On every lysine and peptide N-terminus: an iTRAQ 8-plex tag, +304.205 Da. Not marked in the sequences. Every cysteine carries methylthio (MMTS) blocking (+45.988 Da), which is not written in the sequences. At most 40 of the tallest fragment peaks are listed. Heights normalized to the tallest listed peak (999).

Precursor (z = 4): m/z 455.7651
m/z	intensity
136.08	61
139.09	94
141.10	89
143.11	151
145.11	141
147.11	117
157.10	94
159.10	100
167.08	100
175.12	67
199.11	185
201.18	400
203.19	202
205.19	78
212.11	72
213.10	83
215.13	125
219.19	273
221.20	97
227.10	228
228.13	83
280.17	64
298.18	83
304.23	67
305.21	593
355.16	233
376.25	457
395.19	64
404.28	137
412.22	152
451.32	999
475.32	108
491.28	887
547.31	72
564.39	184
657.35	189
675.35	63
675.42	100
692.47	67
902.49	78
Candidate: ADPSLNPEQLK
Estimated confidence: almost certain
Other possibilities: none
Calculated monoisotopic mass: 1819.0301 Da; Mass error: +0.7 ppm; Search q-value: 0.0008; From protein: Protein kinase C and casein kinase substrate in neurons protein 2 (PACSIN2, Q9UNF0); Location: 178-188; Order taken from the database: P3-N6, P7-E8
Marked peaks: 199.11 -> internal PE-CO, 227.10 -> internal PE, 228.13 -> internal LN, 280.17 -> internal PSL-H2O, 298.18 -> internal PSL, 305.21 -> tag ion, 355.16 -> internal PEQ, 376.25 -> b1, 412.22 -> internal PSLN, 451.32 -> y1, 491.28 -> b2, 564.39 -> y2, 657.35 -> b4-H2O, 675.42 -> y3-NH3, 692.47 -> y3, 902.49 -> b6

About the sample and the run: Biological source: Homo sapiens. Recorded for this sample: strain: Calu-3; material: cells. Cleaved with trypsin. Spectrometer: TripleTOF 5600.